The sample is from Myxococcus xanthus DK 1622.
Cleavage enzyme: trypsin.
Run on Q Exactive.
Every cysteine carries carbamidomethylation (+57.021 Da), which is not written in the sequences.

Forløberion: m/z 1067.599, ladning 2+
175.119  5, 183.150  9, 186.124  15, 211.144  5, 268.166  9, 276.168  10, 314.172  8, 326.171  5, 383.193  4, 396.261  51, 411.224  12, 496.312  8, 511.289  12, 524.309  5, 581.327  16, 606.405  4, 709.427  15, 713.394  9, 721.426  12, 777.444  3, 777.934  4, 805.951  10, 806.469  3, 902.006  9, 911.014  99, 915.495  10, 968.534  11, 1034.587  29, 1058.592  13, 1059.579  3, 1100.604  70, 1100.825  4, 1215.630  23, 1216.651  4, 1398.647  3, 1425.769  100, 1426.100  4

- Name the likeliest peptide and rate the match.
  {"VVDPLGKPLDGKGPIAATETR": "99%"}

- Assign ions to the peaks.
  175.119  y1
276.168  y2
915.495  y9
1100.604  y11
1215.630  y12
1425.769  y14
713.394  y14++
777.444  y15++
805.951  y16++
911.014  y18++
968.534  y19++
314.172  b3
411.224  b4
524.309  b5
581.327  b6
709.427  b7
806.469  b8
1034.587  b10
902.006  y18-H2O++
496.312  a5
1058.592  parent-H2O++
183.150  internal PL-CO
186.124  internal GK
211.144  internal PL
268.166  internal PLG
326.171  internal DPL
383.193  internal DPLG
396.261  internal PLGK
511.289  internal PLDGK

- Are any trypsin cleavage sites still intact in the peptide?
  1; cleavage was missed after K12.

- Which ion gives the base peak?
  That's y14 at m/z 1425.769, in other words the last 14 residues (PLDGKGPIAATETR), charge 1+.

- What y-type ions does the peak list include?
  y1, y2, y9, y11, y12, y14, y15, y16, y18 and y19.